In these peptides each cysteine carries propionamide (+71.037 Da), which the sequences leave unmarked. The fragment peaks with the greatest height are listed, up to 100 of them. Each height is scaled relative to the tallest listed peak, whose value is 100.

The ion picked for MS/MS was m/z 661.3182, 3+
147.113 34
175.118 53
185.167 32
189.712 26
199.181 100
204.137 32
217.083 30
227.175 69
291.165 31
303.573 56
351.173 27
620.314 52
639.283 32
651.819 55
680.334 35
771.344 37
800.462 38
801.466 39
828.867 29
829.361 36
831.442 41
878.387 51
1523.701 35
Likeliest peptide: IIVDTYGGW[Dioxidation]GAHGGGAFSGK (prob. 35%)
Ions assigned:
147.113 → y1 +K
204.137 → y2 +G
291.165 → y3 +S
680.334 → y8
639.283 → y14++
771.344 → y16++ +TY
828.867 → y17++ +D
878.387 → y18++ +V
227.175 → b2 +II
651.819 → b12++
199.181 → a2
217.083 → DT internal

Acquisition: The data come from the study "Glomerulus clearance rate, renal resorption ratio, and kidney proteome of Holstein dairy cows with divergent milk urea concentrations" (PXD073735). The sample comes from Bos taurus. Recorded for this sample: strain: German Holstein; material: kidney cortex and medulla; medium: total mixed ration, 15% crude protein. Digestion enzyme: trypsin. Instrument = Q Exactive HF.